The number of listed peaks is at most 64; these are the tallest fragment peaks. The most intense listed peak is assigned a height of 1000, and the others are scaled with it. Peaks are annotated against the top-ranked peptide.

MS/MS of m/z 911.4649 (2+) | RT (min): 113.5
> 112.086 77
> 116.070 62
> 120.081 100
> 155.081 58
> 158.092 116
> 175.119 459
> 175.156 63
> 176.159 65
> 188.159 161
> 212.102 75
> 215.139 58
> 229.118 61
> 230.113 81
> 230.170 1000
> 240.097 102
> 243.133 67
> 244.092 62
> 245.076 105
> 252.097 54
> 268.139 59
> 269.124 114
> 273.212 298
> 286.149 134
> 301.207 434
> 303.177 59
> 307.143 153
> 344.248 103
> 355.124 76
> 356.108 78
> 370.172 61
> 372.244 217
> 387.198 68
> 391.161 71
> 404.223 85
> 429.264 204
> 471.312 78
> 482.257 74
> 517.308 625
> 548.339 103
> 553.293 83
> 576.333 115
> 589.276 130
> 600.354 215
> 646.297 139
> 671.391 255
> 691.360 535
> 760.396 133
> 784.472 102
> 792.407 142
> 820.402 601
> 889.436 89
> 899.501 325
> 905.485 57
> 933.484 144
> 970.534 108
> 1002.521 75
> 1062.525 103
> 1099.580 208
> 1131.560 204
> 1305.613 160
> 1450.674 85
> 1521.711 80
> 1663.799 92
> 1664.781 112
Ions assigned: 175.119 (y1), 303.177 (y2), 404.223 (y3), 517.308 (y4), 760.396 (y6), 889.436 (y7), 1002.521 (y8), 1131.560 (y9), 1450.674 (y12), 1521.711 (y13), 301.207 (b1), 372.244 (b2), 429.264 (b3), 576.333 (b4), 691.360 (b5), 820.402 (b6), 933.484 (b7), 1062.525 (b8), 1305.613 (b10), 158.092 (y1-NH3), 286.149 (y2-NH3), 387.198 (y3-NH3), 273.212 (a1), 344.248 (a2), 548.339 (a4), 792.407 (a6), 905.485 (a7), 212.102 (TQ-H2O internal), 215.139 (LT internal), 229.118 (DL internal), 230.113 (TQ internal), 243.133 (EI internal), 244.092 (QD internal), 245.076 (DE internal), 391.161 (AGFD internal), 112.086 (R-NH3 immonium), 120.081 (F immonium), 230.170 (whole tag)
Putative IDs: {"[TMT6plex]-AAGFDEIEQDLTQR": "confident"}
PTMs: a TMT 6/10/11-plex tag on the N-terminus
Elemental formula: C75[13C]4H125N20[15N]O28
Theoretical neutral mass: 1820.9107 Da
Precursor error: +2.5 ppm
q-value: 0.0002
Species: Homo sapiens
Stretches of unproven order: Q9-D10

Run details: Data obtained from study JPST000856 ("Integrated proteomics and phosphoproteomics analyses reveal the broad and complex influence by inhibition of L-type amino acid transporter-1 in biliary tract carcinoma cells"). Organism: Homo sapiens. The sample: strain: KKU-100; material: biliary tract cancer cells; extract: whole proteome. Peptides were generated by digestion with trypsin. The measurements were made on Q Exactive.